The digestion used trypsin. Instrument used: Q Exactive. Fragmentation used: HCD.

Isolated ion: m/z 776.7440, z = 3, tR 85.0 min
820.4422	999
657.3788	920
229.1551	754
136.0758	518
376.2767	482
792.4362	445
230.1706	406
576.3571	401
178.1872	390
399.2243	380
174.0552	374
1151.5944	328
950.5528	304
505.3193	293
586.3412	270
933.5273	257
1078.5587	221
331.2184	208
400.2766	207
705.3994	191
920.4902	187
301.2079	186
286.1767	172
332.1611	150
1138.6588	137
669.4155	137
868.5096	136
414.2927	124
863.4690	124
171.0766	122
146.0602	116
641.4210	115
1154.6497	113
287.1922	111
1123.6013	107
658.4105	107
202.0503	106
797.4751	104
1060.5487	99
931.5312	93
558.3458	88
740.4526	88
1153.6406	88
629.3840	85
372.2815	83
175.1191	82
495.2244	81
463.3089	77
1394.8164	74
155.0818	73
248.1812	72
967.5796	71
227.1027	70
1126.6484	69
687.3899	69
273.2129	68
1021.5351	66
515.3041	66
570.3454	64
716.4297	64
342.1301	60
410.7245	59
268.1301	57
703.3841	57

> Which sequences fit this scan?
1. (+229.16)-TPSAAYLW(+31.99)VGTGASEAEK(+229.16) (prob. 90%)

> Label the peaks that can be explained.
| m/z | ion |
|---|---|
| 376.28 | y1 |
| 505.32 | y2 |
| 576.36 | y3 |
| 705.40 | y4 |
| 792.44 | y5 |
| 863.47 | y6 |
| 920.49 | y7 |
| 1021.54 | y8 |
| 1078.56 | y9 |
| 331.22 | b1 |
| 515.30 | b3 |
| 586.34 | b4 |
| 657.38 | b5 |
| 820.44 | b6 |
| 933.53 | b7 |
| 1151.59 | b8 |
| 558.35 | y3-H2O |
| 687.39 | y4-H2O |
| 1060.55 | y9-H2O |
| 400.28 | a2 |
| 629.38 | a5 |
| 1123.60 | a8 |
| 332.16 | int(LW(+31.99)) |
| 495.22 | int(YLW(+31.99)) |
| 136.08 | imm(Y) |
| 230.17 | intact tag |

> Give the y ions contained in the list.
y1, y2, y3, y4, y5, y6, y7, y8 and y9.

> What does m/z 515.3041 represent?
The ion observed at m/z 515.3041 is b3. It represents the first 3 residues (TPS), charge 1+.

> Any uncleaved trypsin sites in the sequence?
Missed cleavages: none.

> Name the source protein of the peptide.
Gelsolin (GSN, P06396), residues 598 to 615.